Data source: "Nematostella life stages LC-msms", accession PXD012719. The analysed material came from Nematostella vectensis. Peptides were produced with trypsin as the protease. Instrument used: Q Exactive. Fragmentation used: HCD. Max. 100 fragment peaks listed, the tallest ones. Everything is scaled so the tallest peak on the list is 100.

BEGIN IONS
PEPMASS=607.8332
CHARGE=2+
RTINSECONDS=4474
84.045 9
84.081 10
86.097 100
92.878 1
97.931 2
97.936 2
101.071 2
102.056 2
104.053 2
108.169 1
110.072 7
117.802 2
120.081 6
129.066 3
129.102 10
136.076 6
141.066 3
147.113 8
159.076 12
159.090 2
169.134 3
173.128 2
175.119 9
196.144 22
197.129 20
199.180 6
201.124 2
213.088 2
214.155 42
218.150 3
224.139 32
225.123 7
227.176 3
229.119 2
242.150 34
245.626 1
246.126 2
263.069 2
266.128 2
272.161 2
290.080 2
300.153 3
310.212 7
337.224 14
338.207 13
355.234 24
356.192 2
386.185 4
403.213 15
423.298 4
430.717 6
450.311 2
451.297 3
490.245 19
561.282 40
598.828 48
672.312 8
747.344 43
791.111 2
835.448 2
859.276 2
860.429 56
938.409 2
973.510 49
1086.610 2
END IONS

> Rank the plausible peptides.
QLIIE[+57.0215]ASPMR, high

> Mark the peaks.
175.119 (y1), 403.213 (y3), 490.245 (y4), 561.282 (y5), 747.344 (y6), 860.429 (y7), 430.717 (y7(2+)), 973.510 (y8), 242.150 (b2), 355.234 (b3), 386.185 (y3-17), 224.139 (b2-18), 225.123 (b2-17), 337.224 (b3-18), 338.207 (b3-17), 450.311 (b4-18), 451.297 (b4-17), 101.071 (a1), 214.155 (a2), 598.828 (precursor-18(2+)), 141.066 (int(AS-18)), 159.076 (int(AS)), 199.180 (int(LI-28)), 227.176 (int(LI)), 272.161 (int(IE[+57.0215]-28)), 300.153 (int(IE[+57.0215])), 84.045 (imm Q-17), 86.097 (imm L/I), 104.053 (imm M)

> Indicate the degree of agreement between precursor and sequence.
Calculated m/z: 607.8317; error: +2.4 ppm.